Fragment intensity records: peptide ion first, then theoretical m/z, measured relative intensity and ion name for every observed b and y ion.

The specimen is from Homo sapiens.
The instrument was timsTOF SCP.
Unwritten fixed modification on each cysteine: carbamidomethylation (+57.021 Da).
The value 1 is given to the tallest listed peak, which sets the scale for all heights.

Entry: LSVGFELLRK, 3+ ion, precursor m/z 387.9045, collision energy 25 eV
{303.214, 0.49} "y2",
{416.298, 0.31} "y3",
{431.761, 1.00} "y7++",
{481.295, 0.32} "y8++",
{524.811, 0.74} "y9++",
{529.382, 0.23} "y4",
{658.425, 0.31} "y5",
{805.493, 0.23} "y6",
{862.515, 0.58} "y7"

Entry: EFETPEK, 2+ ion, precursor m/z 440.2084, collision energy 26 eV
{276.155, 0.61} "y2",
{277.118, 0.40} "b2",
{373.208, 1.00} "y3",
{474.256, 0.48} "y4",
{603.298, 0.51} "y5",
{604.261, 0.26} "b5",
{750.367, 0.41} "y6"

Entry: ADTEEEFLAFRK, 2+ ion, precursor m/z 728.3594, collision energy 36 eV
{288.119, 0.42} "b3",
{303.214, 0.54} "y2",
{417.162, 0.31} "b4",
{450.282, 0.48} "y3",
{521.319, 1.00} "y4",
{546.204, 0.45} "b5",
{634.404, 0.80} "y5",
{675.247, 0.21} "b6",
{781.472, 0.44} "y6",
{822.315, 0.31} "b7",
{910.515, 0.41} "y7",
{935.399, 0.16} "b8",
{1039.557, 0.41} "y8"

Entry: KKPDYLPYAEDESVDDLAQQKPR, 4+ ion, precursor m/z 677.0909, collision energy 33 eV
{272.172, 0.77} "y2",
{528.325, 0.62} "y4",
{538.792, 0.75} "b9++",
{585.317, 0.83} "y10++",
{628.833, 1.00} "y11++",
{632.340, 0.41} "b5",
{656.384, 0.28} "y5",
{693.355, 0.65} "y12++",
{727.421, 0.45} "y6",
{745.424, 0.13} "b6",
{750.868, 0.51} "y13++",
{815.389, 0.97} "y14++",
{850.908, 0.42} "y15++",
{932.440, 0.65} "y16++",
{955.532, 0.65} "y8"

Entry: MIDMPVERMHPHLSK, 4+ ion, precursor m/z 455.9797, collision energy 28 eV
{245.132, 0.42} "b2",
{347.229, 1.00} "y3",
{360.159, 0.45} "b3",
{484.288, 0.63} "y4",
{567.795, 0.78} "y9++",
{581.341, 0.41} "y5",
{617.330, 0.87} "y10++",
{665.856, 0.43} "y11++",
{669.312, 0.40} "b11++",
{731.376, 0.79} "y12++",
{972.464, 0.58} "b8"